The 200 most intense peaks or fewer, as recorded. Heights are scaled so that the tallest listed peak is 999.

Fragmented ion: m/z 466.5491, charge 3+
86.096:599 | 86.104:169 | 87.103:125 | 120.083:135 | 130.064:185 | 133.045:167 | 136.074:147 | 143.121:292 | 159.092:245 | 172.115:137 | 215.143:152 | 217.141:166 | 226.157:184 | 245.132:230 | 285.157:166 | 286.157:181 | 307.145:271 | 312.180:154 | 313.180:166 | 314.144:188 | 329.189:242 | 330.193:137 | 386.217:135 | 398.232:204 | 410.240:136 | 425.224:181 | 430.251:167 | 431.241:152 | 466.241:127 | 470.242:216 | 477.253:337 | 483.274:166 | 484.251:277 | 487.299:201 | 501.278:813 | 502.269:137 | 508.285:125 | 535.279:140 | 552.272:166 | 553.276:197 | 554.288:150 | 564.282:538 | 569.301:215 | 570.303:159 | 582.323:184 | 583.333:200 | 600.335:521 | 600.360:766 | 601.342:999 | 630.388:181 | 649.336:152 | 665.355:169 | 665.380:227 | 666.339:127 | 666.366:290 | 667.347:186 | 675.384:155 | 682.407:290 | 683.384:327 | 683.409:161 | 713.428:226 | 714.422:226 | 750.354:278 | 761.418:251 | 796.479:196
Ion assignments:
y2 +C[Carbamidomethyl]K 307.145
y4 +GL 477.253
y5 +S 564.282
y6 +W 750.354
b2 +ML 245.132
b5-H2O 470.242
a2 217.141
imm L/I 86.096
imm W 159.092
Rank 1: MLATAC[Carbamidomethyl]WSGLC[Carbamidomethyl]K [0.90]
Chemical formula: C59H96N16O17S3 | Backbone bonds with an ion: 5 of 11 | Precursor neutral mass: 1396.625 Da

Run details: Source organism: Homo sapiens. Experimental condition: material: induced pluripotent stem cells; strain: 32R1-P32. Protease: trypsin. Measured on TripleTOF 5600.